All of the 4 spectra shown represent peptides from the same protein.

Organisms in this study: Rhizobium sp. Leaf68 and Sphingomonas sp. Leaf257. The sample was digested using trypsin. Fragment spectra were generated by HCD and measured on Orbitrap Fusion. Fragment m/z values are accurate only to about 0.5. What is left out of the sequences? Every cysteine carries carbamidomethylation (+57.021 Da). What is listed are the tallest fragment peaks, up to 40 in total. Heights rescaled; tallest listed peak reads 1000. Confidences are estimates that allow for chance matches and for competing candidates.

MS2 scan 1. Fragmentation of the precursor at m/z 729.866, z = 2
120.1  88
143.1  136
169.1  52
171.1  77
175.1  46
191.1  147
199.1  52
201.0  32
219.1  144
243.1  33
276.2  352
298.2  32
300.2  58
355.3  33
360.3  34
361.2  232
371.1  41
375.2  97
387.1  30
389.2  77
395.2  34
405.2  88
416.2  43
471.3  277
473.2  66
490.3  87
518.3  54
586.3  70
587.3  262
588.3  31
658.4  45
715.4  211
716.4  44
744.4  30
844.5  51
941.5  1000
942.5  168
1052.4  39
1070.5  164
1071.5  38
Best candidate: AFGIEPEGAPDLSR (confident)
Explained peaks:
120.1  88 "F immonium"
143.1  136 "unassigned"
169.1  52 "unassigned"
171.1  77 "unassigned"
175.1  46 "y1"
191.1  147 "a2"
199.1  52 "unassigned"
201.0  32 "b2-H2O"
219.1  144 "b2"
243.1  33 "unassigned"
276.2  352 "b3"
298.2  32 "unassigned"
300.2  58 "unassigned"
355.3  33 "unassigned"
360.3  34 "unassigned"
361.2  232 "a4"
371.1  41 "b4-H2O"
375.2  97 "y3"
387.1  30 "unassigned"
389.2  77 "b4"
395.2  34 "unassigned"
405.2  88 "unassigned"
416.2  43 "unassigned"
471.3  277 "y9(2+)"
473.2  66 "y4-NH3"
490.3  87 "y4"
518.3  54 "b5"
586.3  70 "unassigned"
587.3  262 "y5"
588.3  31 "y5+i"
658.4  45 "y6"
715.4  211 "y7"
716.4  44 "unassigned"
744.4  30 "b7"
844.5  51 "unassigned"
941.5  1000 "y9"
942.5  168 "y9+i"
1052.4  39 "unassigned"
1070.5  164 "y10"
1071.5  38 "y10+i"

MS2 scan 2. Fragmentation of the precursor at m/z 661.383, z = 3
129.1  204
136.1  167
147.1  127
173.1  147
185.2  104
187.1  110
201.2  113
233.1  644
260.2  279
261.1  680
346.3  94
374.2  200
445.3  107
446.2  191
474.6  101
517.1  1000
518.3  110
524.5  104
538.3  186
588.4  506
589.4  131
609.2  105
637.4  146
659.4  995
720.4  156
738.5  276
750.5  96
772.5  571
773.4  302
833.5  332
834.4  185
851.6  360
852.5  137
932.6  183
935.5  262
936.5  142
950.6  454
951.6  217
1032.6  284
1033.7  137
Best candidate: SISIHVTLVPYIAAAGELK (confident)
Explained peaks:
129.1  204 "y1-H2O"
136.1  167 "Y immonium"
147.1  127 "y1"
173.1  147 "a2"
185.2  104 "unassigned"
187.1  110 "unassigned"
201.2  113 "b2"
233.1  644 "unassigned"
260.2  279 "y2"
261.1  680 "unassigned"
346.3  94 "unassigned"
374.2  200 "unassigned"
445.3  107 "unassigned"
446.2  191 "y4"
474.6  101 "unassigned"
517.1  1000 "y10(2+)"
518.3  110 "unassigned"
524.5  104 "b10(2+)"
538.3  186 "b5"
588.4  506 "y6"
589.4  131 "y6+i"
609.2  105 "unassigned"
637.4  146 "b6"
659.4  995 "y7"
720.4  156 "b7-H2O"
738.5  276 "b7"
750.5  96 "unassigned"
772.5  571 "y8"
773.4  302 "y8+i"
833.5  332 "b8-H2O"
834.4  185 "b8-H2O+i"
851.6  360 "b8"
852.5  137 "b8+i"
932.6  183 "b9-H2O"
935.5  262 "y9"
936.5  142 "y9+i"
950.6  454 "b9"
951.6  217 "b9+i"
1032.6  284 "y10"
1033.7  137 "y10+i"

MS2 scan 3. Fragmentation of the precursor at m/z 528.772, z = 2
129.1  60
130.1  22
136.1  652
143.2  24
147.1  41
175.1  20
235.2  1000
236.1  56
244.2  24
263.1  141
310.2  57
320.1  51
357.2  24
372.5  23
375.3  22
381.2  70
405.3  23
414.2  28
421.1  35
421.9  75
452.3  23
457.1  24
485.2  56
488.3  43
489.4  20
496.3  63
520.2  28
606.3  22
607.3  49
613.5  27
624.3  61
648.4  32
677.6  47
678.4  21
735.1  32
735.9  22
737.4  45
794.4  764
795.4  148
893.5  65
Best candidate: YVGLQDAYK (confident)
Explained peaks:
129.1  60 "y1-H2O"
130.1  22 "unassigned"
136.1  652 "unassigned"
143.2  24 "unassigned"
147.1  41 "y1"
175.1  20 "unassigned"
235.2  1000 "a2"
236.1  56 "unassigned"
244.2  24 "unassigned"
263.1  141 "b2"
310.2  57 "y2"
320.1  51 "b3"
357.2  24 "unassigned"
372.5  23 "unassigned"
375.3  22 "unassigned"
381.2  70 "y3"
405.3  23 "a4"
414.2  28 "unassigned"
421.1  35 "unassigned"
421.9  75 "unassigned"
452.3  23 "unassigned"
457.1  24 "unassigned"
485.2  56 "unassigned"
488.3  43 "unassigned"
489.4  20 "unassigned"
496.3  63 "y4"
520.2  28 "unassigned"
606.3  22 "y5-H2O"
607.3  49 "y5-NH3"
613.5  27 "unassigned"
624.3  61 "y5"
648.4  32 "a6"
677.6  47 "unassigned"
678.4  21 "unassigned"
735.1  32 "unassigned"
735.9  22 "unassigned"
737.4  45 "y6"
794.4  764 "y7"
795.4  148 "y7+i"
893.5  65 "unassigned"

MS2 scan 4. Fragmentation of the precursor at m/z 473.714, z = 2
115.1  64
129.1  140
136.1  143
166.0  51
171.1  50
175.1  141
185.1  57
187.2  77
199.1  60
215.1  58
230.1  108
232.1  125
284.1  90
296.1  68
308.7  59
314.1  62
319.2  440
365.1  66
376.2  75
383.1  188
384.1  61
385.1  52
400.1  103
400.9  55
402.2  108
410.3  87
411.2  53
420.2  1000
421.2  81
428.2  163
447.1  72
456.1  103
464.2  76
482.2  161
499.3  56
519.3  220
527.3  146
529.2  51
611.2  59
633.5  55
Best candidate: (-17.03)-QSDNVTSGR (confident)
Explained peaks:
115.1  64 "unassigned"
129.1  140 "unassigned"
136.1  143 "unassigned"
166.0  51 "unassigned"
171.1  50 "a2"
175.1  141 "y1"
185.1  57 "unassigned"
187.2  77 "unassigned"
199.1  60 "b2"
215.1  58 "y2-NH3"
230.1  108 "unassigned"
232.1  125 "y2"
284.1  90 "unassigned"
296.1  68 "b3-H2O"
308.7  59 "unassigned"
314.1  62 "b3"
319.2  440 "y3"
365.1  66 "unassigned"
376.2  75 "unassigned"
383.1  188 "unassigned"
384.1  61 "unassigned"
385.1  52 "unassigned"
400.1  103 "a4"
400.9  55 "unassigned"
402.2  108 "y4-H2O"
410.3  87 "unassigned"
411.2  53 "unassigned"
420.2  1000 "y4"
421.2  81 "y4+i"
428.2  163 "b4"
447.1  72 "unassigned"
456.1  103 "unassigned"
464.2  76 "unassigned"
482.2  161 "unassigned"
499.3  56 "unassigned"
519.3  220 "y5"
527.3  146 "b5"
529.2  51 "unassigned"
611.2  59 "b6-NH3"
633.5  55 "y6"

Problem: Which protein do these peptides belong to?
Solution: CTP synthase (pyrG, A0ABU5LPQ6, Sphingomonas sanguinis).

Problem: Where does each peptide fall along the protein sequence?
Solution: QSDNVTSGR (85-93), SISIHVTLVPYIAAAGELK (173-191), AFGIEPEGAPDLSR (267-280), YVGLQDAYK (303-311).

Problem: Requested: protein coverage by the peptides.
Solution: The coverage comes to 51 of 549 residues, or 9%.